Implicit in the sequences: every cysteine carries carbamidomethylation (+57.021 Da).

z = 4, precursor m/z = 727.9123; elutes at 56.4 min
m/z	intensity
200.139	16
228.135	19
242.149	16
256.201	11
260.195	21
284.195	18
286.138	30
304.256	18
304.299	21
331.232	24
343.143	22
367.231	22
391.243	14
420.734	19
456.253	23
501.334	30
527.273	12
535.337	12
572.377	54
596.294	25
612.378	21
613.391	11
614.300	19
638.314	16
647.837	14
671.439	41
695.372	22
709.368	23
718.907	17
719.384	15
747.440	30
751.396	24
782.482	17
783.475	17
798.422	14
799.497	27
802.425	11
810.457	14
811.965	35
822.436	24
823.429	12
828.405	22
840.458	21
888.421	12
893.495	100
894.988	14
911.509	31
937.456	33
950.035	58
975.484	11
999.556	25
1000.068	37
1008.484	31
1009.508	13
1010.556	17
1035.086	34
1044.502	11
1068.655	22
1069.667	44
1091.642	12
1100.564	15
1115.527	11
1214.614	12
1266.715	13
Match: LSCPIGVIAVIYEARPEAAVQVAGLALK
Conf.: 90%
Also possible: none
Modifications: only the fixed ones
Molecular formula: C132H222N34O37S
Bonds covered: 14 of 27
Protein match: glutamate-5-semialdehyde dehydrogenase (TGGT1_270550, A0A125YZ40)
Protein's organism: Toxoplasma gondii
Measured neutral mass: 2907.620 Da
Order not fixed by the main ion series: L1-V7, A14-R15, P16-V20, G24-L25, L27-K28
Fragment assignments:
200.139  VQ-CO internal
228.135  VQ internal
242.149  AAV internal
260.195  y2
284.195  VIA internal
331.232  y3
343.143  b3-H2O
367.231  PIGV internal
501.334  y5
572.377  y6
671.439  y7
709.368  b7-H2O
747.440  y15++
782.482  y8-NH3
799.497  y8
811.965  y16++
822.436  b8-H2O
840.458  b8
893.495  y17++
911.509  b9
950.035  y18++
999.556  y19++
1010.556  b10
1035.086  y20++
1091.642  y21++
1266.715  y13

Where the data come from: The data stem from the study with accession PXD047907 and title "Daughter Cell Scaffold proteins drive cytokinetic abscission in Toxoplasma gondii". Species of origin: Toxoplasma gondii GT1. Recorded for this sample: material: tachyzoites. Proteins were subjected to digestion with trypsin. Data acquired on Q Exactive.